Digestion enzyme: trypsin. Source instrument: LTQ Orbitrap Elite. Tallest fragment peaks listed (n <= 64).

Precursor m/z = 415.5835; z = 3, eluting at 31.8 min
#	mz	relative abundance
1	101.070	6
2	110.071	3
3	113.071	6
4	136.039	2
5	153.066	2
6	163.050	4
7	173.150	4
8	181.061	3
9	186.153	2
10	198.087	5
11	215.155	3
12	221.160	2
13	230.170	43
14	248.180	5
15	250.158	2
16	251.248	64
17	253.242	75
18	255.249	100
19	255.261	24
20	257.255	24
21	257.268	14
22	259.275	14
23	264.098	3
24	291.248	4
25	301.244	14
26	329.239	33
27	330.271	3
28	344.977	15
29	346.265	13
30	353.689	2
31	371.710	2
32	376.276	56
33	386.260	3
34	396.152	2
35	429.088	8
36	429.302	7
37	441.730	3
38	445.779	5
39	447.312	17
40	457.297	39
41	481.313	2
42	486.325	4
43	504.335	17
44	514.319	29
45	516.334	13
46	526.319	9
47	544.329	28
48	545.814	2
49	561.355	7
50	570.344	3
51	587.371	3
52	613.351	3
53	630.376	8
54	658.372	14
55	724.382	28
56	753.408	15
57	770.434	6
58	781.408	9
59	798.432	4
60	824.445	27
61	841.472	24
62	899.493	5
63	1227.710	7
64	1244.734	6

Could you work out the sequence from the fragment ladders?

For the precursor at m/z 415.5835 in charge state 3+, the neutral mass is 1243.729 Da.

b series (read from the N-terminus; start 1.007, a proton):
b1 329.239: +328.232 = V with the terminal +229.16
b2 457.297: +128.058 = Q
b3 544.329: +87.032 = S
b? 658.372: +114.043 = tentatively N, or G + G
What remains between the final b ion and the whole peptide (MH+, less water)? 568.35 = a gap, left open

So far the sequence reads [TMT6plex]-VQS(114.043 Da)(568.35 Da), with masses in place of the unread parts.

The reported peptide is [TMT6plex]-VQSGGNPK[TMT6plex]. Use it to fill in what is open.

114.043 Da is GG, whose residues add up to 114.043.
568.35 Da is NPK[TMT6plex], whose residues add up to 568.354.
Whole peptide: calculated 1243.729 Da, measured 1243.729.

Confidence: 0.95
Peak labels: Q immonium at 101.070, intact tag at 230.170, a1 at 301.244, b1 at 329.239, y1 at 376.276, a2 at 429.302, b2 at 457.297, a3 at 516.334, b3-H2O at 526.319, b3 at 544.329, y3-NH3 at 570.344, y3 at 587.371, a5 at 630.376, b5 at 658.372, y6-H2O at 770.434, parent at 1244.734